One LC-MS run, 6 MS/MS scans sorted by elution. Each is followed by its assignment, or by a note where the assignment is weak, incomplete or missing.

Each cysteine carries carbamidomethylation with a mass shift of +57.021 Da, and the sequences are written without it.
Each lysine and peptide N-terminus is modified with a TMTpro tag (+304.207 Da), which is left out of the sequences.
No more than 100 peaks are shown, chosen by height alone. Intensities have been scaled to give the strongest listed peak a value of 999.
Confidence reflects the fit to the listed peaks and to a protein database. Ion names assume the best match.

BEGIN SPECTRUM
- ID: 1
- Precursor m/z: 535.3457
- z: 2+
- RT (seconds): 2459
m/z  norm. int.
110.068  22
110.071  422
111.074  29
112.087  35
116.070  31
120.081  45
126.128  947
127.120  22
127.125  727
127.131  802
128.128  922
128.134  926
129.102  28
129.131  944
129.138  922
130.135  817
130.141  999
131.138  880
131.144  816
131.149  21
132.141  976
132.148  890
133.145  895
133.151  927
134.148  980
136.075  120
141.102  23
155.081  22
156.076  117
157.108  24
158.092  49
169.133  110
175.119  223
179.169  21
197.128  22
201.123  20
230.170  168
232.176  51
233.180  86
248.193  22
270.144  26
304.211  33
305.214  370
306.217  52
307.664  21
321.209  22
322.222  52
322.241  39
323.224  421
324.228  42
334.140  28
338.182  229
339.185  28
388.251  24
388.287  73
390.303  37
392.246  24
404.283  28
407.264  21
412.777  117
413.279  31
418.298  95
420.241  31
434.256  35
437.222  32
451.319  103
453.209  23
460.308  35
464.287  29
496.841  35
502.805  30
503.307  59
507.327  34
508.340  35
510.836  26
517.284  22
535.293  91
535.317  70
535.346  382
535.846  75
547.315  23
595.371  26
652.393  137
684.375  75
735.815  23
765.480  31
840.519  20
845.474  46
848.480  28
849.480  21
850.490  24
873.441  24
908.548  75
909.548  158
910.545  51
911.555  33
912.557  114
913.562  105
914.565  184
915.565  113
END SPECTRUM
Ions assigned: none made
Best match: unassigned

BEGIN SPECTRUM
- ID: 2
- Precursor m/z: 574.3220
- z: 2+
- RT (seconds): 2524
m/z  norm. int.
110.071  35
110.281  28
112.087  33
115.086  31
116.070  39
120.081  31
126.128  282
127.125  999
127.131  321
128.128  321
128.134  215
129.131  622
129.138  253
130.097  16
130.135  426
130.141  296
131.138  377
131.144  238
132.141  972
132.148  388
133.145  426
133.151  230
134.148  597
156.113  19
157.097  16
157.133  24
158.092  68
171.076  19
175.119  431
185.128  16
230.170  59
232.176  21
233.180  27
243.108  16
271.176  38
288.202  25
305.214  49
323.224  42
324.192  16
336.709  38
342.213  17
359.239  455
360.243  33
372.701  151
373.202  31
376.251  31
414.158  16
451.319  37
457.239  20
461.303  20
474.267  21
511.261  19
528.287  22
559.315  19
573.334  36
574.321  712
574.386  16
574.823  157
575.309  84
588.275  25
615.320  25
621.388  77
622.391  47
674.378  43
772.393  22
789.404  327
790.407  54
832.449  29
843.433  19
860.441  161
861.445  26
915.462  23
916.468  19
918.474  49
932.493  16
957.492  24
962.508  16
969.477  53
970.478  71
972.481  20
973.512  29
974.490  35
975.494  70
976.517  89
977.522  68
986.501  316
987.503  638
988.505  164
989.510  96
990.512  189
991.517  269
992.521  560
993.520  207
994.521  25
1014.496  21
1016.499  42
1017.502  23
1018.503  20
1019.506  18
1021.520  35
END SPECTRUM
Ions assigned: none made
Best match: no confident match

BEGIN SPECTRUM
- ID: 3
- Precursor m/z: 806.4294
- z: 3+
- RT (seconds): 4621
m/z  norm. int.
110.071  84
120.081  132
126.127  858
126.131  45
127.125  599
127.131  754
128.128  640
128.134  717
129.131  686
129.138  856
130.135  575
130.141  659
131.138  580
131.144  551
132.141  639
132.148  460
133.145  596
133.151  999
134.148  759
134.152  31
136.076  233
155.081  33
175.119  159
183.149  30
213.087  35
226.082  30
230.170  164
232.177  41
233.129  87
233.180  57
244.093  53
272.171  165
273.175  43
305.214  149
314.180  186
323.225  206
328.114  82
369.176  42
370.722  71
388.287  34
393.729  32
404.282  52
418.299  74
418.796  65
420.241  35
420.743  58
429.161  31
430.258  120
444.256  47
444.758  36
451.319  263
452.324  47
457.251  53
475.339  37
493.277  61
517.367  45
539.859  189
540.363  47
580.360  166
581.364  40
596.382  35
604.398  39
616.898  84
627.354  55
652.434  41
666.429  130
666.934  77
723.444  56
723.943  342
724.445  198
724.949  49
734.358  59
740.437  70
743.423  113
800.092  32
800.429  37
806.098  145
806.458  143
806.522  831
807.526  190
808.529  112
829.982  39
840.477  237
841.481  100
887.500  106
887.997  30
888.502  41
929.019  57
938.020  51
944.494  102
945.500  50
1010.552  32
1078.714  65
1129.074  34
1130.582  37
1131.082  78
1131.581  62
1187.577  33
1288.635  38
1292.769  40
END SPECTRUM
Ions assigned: none made
Best match: none found

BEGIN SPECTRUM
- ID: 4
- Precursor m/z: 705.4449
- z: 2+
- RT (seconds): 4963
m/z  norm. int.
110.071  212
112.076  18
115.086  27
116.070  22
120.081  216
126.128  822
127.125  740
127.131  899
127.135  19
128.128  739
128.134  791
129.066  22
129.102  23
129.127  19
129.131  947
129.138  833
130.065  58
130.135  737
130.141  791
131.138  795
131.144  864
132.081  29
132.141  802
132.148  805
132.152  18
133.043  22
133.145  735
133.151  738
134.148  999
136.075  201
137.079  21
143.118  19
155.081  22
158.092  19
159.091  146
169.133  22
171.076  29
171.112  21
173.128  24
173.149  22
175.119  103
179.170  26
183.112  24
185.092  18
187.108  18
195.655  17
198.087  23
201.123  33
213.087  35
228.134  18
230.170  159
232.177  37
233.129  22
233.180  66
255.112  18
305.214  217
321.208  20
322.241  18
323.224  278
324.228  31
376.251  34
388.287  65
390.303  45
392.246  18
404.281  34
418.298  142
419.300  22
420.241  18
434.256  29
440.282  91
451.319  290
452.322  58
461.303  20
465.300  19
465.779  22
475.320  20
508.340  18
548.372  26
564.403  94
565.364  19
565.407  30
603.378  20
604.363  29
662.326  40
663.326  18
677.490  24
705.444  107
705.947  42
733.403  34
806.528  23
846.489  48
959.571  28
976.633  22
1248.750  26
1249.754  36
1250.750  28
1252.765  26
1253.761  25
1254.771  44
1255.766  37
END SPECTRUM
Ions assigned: reporter ion = 126.128; reporter ion = 127.125; reporter ion = 127.131; reporter ion = 127.135; reporter ion = 128.128; reporter ion = 128.134; reporter ion = 129.127; reporter ion = 129.131; reporter ion = 129.138; reporter ion = 130.135; reporter ion = 130.141; reporter ion = 131.138; reporter ion = 131.144; reporter ion = 132.141; reporter ion = 132.148; reporter ion = 132.152; reporter ion = 133.145; reporter ion = 133.151; reporter ion = 134.148; intact tag = 305.214; b1 = 434.256; y1 = 451.319; y1 isotope = 452.322; y2 = 564.403; y2 isotope = 565.407; b3 = 604.363; y3 = 677.490; precursor^2+ = 705.444; precursor^2+ isotope = 705.947; b4 = 733.403; y4 = 806.528; b5 = 846.489; b6 = 959.571; y6 = 976.633
Best match: EGLELLK (possible)

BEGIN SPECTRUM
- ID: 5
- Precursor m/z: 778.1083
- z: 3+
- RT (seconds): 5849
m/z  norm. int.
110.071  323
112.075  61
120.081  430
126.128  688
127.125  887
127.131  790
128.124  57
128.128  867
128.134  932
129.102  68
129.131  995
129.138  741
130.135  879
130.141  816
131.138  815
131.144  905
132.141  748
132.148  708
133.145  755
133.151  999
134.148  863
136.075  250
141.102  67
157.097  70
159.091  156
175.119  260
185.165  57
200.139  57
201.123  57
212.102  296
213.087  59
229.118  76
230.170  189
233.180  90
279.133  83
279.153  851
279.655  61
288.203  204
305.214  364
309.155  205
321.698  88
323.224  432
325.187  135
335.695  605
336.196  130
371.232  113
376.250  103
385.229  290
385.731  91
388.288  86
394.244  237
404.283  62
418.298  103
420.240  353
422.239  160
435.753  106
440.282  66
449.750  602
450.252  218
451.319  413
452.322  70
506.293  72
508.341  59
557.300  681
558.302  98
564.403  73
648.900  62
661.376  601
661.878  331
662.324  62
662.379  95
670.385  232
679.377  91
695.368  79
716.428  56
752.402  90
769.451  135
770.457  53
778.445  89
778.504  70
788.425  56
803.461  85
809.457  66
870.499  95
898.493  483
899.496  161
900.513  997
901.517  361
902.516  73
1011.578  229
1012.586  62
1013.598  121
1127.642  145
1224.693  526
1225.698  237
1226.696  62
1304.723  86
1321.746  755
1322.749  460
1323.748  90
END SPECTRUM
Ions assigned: none made
Best match: none found

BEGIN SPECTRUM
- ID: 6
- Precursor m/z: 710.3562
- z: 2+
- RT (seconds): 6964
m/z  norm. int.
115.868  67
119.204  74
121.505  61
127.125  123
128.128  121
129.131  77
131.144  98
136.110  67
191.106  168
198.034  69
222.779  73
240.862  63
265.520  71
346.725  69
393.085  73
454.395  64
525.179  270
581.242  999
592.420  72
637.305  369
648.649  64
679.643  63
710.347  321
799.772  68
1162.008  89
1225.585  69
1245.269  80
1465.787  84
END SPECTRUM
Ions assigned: none made
Best match: none found

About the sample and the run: This one is from Homo sapiens. Cleavage enzyme: trypsin. Instrument used: Orbitrap Exploris 480. Fragmentation used: HCD.